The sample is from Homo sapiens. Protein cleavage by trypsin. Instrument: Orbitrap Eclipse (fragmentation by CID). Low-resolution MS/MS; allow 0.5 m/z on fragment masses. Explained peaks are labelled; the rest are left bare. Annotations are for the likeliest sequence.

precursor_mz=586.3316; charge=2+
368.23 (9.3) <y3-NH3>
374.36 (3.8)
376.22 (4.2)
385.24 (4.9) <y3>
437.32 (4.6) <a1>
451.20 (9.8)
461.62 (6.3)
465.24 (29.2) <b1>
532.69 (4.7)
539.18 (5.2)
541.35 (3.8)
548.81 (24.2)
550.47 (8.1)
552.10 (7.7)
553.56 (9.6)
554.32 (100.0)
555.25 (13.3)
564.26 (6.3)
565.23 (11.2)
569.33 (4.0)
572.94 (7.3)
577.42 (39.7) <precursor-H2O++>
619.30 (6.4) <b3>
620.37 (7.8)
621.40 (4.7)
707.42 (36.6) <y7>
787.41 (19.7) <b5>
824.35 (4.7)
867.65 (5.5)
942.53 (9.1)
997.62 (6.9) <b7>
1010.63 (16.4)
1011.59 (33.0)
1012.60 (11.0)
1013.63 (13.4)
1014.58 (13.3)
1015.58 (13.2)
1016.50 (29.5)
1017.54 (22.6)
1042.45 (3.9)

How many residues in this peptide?
Residue count: 8.

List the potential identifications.
[TMTpro]-C[Carbamidomethyl]PGPAPLR
How sure: 90%